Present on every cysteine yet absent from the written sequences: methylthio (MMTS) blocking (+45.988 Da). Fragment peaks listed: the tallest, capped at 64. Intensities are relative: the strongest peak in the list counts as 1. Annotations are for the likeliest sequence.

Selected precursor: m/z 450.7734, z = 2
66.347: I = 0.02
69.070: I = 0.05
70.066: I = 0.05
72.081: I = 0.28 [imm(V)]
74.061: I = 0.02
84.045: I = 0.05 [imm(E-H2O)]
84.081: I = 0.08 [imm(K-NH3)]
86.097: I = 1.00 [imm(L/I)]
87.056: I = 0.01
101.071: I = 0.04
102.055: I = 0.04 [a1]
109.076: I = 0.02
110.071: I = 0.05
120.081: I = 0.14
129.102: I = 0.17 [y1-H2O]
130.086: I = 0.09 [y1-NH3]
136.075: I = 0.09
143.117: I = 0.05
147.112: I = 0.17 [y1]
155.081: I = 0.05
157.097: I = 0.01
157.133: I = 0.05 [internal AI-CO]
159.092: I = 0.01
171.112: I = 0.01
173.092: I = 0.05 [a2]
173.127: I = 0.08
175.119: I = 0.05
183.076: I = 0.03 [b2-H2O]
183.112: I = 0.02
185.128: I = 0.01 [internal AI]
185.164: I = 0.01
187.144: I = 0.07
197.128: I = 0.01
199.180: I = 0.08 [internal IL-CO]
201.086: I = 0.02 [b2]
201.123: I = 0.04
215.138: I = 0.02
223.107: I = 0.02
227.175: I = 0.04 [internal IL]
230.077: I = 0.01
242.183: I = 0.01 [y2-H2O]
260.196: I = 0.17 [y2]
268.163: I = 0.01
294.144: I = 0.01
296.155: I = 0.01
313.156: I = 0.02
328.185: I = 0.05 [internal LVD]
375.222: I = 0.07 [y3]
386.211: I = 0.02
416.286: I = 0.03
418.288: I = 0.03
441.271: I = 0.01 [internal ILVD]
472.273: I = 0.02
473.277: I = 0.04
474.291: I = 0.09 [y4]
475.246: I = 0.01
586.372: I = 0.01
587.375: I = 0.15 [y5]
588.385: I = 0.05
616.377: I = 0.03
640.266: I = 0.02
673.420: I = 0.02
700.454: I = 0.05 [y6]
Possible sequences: {"EAILVDIK": "99%"}
Monoisotopic mass: 899.5328 Da
Intensity explained: 68%
Bonds covered: 6 of 7
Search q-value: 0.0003
Source protein: Anaphase-promoting complex subunit CDC16 (CDC16, P09798)
Residues: 384-391
Organism: Saccharomyces cerevisiae
Measured neutral mass: 899.532 Da

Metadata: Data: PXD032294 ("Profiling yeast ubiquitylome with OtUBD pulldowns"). The sample was obtained from Saccharomyces cerevisiae. The proteins underwent trypsin digestion. What were the spectra measured on? Q Exactive.